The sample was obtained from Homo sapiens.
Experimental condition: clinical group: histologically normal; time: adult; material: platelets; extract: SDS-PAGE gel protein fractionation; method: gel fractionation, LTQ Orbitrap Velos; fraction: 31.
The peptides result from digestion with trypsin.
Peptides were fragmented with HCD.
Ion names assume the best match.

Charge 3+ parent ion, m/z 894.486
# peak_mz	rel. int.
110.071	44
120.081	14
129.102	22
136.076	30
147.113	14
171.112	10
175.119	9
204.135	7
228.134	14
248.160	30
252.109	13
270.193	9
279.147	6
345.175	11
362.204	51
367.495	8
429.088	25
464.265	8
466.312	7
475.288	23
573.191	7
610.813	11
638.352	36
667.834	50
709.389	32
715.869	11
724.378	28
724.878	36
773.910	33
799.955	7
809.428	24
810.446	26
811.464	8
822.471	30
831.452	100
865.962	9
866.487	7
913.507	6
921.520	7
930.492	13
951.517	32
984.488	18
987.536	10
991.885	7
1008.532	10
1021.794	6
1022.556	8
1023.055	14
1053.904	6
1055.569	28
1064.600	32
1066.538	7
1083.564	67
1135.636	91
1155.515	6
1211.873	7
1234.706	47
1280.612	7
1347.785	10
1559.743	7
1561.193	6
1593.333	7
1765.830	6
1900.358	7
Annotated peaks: y1 = 147.113; y2 = 248.160; y3 = 362.204; y4 = 475.288; y5 = 638.352; y6 = 709.389; y7 = 822.471; y8 = 951.517; y9 = 1064.600; y10 = 1135.636; y11 = 1234.706; y12 = 1347.785; y14^2 = 799.955; b8 = 984.488; b9 = 1083.564; b10^2 = 610.813; b11^2 = 667.834; b12^2 = 724.378; b13^2 = 773.910; b14^2 = 809.428; b15^2 = 865.962; b16^2 = 930.492; b18^2 = 1022.556; y1-18 = 129.102; y3-17 = 345.175; b9-17 = 1066.538; b12-17^2 = 715.869; a9 = 1055.569; internal VA = 171.112; internal NL = 228.134; internal HN = 252.109; internal VHNL = 464.265; imm H = 110.071; imm Y = 136.076; b12^2 iso1 = 724.878; b18^2 iso1 = 1023.055
Likeliest peptide: [Carbamyl]-RLPVTNEMVHNLVAIELAYINTK, almost certain, 99%
Formula: C119H197N33O35S
Theoretical neutral mass: 2680.4371 Da
Intensity explained: 74%
From protein: Dynamin-1-like protein (DNM1L, O00429)
Location: 475-497
Species: Homo sapiens
Precursor neutral mass: 2680.436 Da
Order taken from the database: R1-M8